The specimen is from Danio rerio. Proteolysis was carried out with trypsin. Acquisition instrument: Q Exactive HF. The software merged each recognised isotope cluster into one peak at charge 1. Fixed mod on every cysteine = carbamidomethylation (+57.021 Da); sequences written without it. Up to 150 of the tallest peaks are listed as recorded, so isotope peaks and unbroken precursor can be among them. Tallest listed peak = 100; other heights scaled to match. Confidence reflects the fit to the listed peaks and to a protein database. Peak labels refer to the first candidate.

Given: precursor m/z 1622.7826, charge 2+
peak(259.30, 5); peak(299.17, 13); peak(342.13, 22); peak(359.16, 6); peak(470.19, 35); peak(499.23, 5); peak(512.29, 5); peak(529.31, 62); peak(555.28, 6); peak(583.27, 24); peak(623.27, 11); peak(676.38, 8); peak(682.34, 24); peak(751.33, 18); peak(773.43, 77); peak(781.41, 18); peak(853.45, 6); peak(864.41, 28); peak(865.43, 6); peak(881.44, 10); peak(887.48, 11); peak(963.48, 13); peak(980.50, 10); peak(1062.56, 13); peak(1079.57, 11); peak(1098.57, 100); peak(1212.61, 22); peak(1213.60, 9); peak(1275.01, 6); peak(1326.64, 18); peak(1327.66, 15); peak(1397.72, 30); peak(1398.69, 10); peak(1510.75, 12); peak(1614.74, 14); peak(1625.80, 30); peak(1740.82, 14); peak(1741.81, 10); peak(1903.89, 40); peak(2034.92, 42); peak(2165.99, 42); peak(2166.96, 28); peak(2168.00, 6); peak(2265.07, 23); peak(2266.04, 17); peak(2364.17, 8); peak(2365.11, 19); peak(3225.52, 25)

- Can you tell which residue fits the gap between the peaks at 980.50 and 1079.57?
  The match is valine (V): gap 99.07, residue mass 99.07.

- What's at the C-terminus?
  R, that is, arginine.

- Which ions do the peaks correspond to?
  y5 (529.31); y6 (676.38); y7 (773.43); y8 (887.48); y10 (1098.57); y11 (1212.61); y12 (1326.64); y14 (1510.75); y15 (1625.80); y16 (1740.82); y17 (1903.89); y18 (2034.92); y19 (2165.99); y20 (2265.07); b3 (299.17); b8 (881.44); b9 (980.50); b10 (1079.57); y5-NH3 (512.29); b6-NH3 (623.27); b7-NH3 (751.33); b8-NH3 (864.41); b9-NH3 (963.48); b10-NH3 (1062.56); a8 (853.45); internal PDE (342.13); internal PDEQ (470.19); internal PDEQI (583.27); internal PDEQIV (682.34); y16 isotope (1741.81)

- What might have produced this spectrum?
  QGIPDEQIVVMMYDDIANNPNNPFPGSIR
Match confidence: 90%
Other contenders: none

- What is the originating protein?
  Legumain-like isoform X1 (LOC103911956, A0A8M6Z9F7), residues 51 to 79; it is shared, with other genes numbering 4.

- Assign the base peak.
  The m/z 1098.57 peak is y10, meaning the last 10 residues (PNNPFPGSIR), charge 1+.

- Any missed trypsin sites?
  No site was missed.